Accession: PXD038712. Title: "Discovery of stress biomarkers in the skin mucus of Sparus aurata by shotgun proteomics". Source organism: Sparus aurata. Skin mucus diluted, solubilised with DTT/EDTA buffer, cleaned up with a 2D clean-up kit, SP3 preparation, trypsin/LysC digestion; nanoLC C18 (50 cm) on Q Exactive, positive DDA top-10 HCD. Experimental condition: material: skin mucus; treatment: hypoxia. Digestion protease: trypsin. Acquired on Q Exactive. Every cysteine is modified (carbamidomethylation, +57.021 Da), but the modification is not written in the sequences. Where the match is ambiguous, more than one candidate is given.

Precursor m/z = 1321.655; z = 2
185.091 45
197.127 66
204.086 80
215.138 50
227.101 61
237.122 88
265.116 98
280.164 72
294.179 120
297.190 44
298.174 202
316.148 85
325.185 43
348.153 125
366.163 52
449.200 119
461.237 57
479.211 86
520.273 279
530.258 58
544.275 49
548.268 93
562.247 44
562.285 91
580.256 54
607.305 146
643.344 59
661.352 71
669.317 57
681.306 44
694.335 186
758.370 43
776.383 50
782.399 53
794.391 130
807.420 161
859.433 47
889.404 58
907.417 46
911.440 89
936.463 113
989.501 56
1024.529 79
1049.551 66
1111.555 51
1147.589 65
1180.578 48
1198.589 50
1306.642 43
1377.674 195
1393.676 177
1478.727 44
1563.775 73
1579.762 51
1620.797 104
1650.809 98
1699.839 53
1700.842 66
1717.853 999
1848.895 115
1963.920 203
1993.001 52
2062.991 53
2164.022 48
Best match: ITTYTVDMPGGISEQLELSSPEFK
Probability: 0.99
Monoisotopic mass: 2641.2833 Da | Bonds covered: 17 of 23 | Source protein: AHNAK nucleoprotein (AHNAK, A0A671VWS5) | Observed mass: 2641.295 Da
Assignments:
294.18,y2
520.27,y4
607.31,y5
694.34,y6
807.42,y7
936.46,y8
1049.55,y9
1306.64,y11
1393.68,y12
1563.78,y14
782.40,y14 2+
1620.80,y15
1717.85,y16
859.43,y16 2+
1848.90,y17
1963.92,y18
2062.99,y19
2164.02,y20
215.14,b2
794.39,b7
1699.84,y16-H2O
1700.84,y16-NH3
197.13,b2-H2O
298.17,b3-H2O
461.24,b4-H2O
562.29,b5-H2O
661.35,b6-H2O
776.38,b7-H2O
907.42,b8-H2O
185.09,internal-SP
227.10,internal-PE
237.12,internal-TY-CO
265.12,internal-TY
316.15,internal-TVD
325.19,internal-PGGI
348.15,internal-TTY-H2O
366.16,internal-TTY
479.21,internal-YTVD